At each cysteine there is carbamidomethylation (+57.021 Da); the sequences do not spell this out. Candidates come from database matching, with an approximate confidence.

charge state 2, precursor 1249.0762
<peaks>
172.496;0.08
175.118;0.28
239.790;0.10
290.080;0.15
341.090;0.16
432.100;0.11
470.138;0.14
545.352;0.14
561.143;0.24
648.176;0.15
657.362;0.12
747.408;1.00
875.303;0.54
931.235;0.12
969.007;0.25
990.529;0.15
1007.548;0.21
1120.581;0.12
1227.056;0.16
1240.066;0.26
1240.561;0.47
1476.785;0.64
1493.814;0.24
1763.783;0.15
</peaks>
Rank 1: [-17.0265]-QCCESNLEPLFEGYIETLRR (90%)
Modifications: cyclisation to pyroglutamate on the N-terminus; Molecular formula: C107H165N29O36S2; Precursor mass error: -1.4 ppm; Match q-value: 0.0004; Precursor neutral mass: 2496.138 Da; Order not fixed by the main ion series: Q1-C3, N6-L7, P9-E16, T17-R19
Marked peaks:
y1 +R: 175.118
y4 +TLR: 545.352
y12: 1493.814
y12^2+: 747.408
y16^2+: 969.007
b3 +[-17.0265]-QCC: 432.100
b4 +E: 561.143
b5 +S: 648.176
b7 +NL: 875.303
y5-17: 657.362
y8-17: 990.529
y12-17: 1476.785
p-18^2+: 1240.066
p-17^2+: 1240.561
internal CE: 290.080

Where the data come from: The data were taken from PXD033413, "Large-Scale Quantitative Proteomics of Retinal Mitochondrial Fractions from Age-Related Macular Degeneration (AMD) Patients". Organism of origin: Homo sapiens. Conditions of this sample: material: retinal pigment epithelium, organelle-enriched fraction; clinical group: no AMD (Minnesota Grading System stage 1). enzyme=trypsin. Analysis was carried out on Orbitrap Fusion Lumos.